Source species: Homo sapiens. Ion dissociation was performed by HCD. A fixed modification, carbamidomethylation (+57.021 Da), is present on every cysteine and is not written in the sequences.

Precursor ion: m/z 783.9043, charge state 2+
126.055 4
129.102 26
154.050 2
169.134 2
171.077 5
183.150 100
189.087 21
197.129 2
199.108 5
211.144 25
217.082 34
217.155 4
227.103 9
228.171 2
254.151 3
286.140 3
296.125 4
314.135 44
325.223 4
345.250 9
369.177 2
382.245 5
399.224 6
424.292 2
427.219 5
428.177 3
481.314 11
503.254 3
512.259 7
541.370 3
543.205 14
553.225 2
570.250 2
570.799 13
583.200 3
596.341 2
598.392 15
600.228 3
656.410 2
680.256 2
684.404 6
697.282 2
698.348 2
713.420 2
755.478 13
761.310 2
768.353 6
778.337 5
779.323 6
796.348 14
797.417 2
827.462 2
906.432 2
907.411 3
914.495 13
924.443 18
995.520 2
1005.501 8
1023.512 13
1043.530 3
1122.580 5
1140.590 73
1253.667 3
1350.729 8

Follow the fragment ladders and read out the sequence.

In neutral form, the 2+ precursor at m/z 783.9043 has a mass of 1565.794 Da.

y series, read from the C-terminus, beginning at water plus a proton (19.018):
y2 217.155: +198.137 = a mass that would fit V + V
y3 345.250: +128.095 = K
y5 541.370: +196.120 = a gap consistent with P + V
y6 598.392: +57.022 = G
y7 713.420: +115.028 = D
y8 827.462: +114.042 = N
y9 914.495: +87.033 = S
y10 1043.530: +129.035 = E
y11 1140.590: +97.060 = P
y12 1253.667: +113.077 = L/I
y13 1350.729: +97.062 = P
Whole peptide (MH+) minus the last y ion: 216.07 = a gap consistent with D + T, or E + S

Starting from a proton (1.007), the b series reads from the N-terminus:
b2 217.082: +216.075 = a gap consistent with D + T, or E + S
b3 314.135: +97.053 = P
b4 427.219: +113.084 = L/I

The steps fix [gap 216.075]PLPESNDG[gap 196.120]K[gap 198.137], where a mass stands for residues that they leave open. Mass does not tell L from I, so L stands for either.

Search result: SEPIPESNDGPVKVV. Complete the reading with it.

SE accounts for the 216.075 gap (calc. 216.075).
PV accounts for the 196.120 gap (calc. 196.121).
VV accounts for the 198.137 gap (calc. 198.137).
Its calculated mass is 1565.794 Da, and the precursor gives 1565.794.

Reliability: secure, 99%
Ion assignments: internal PV-CO at 169.13; internal PI-CO at 183.15; a2 at 189.09; internal PV at 197.13; internal EP-CO at 199.11; internal PI at 211.14; b2 at 217.08; y2 at 217.16; internal EP at 227.10; internal VK at 228.17; internal GPV at 254.15; a3 at 286.14; b3-H2O at 296.13; b3 at 314.14; internal PVK at 325.22; y3 at 345.25; internal DGPV at 369.18; internal GPVK at 382.25; a4 at 399.22; internal PVKV at 424.29; b4 at 427.22; internal PESN at 428.18; y5 at 541.37; internal PESND at 543.21; y11(2+) at 570.80; y6 at 598.39; internal PESNDG at 600.23; y7 at 713.42; y8 at 827.46; y9 at 914.50; y10 at 1043.53; y11-H2O at 1122.58; y11 at 1140.59; y12 at 1253.67; y13 at 1350.73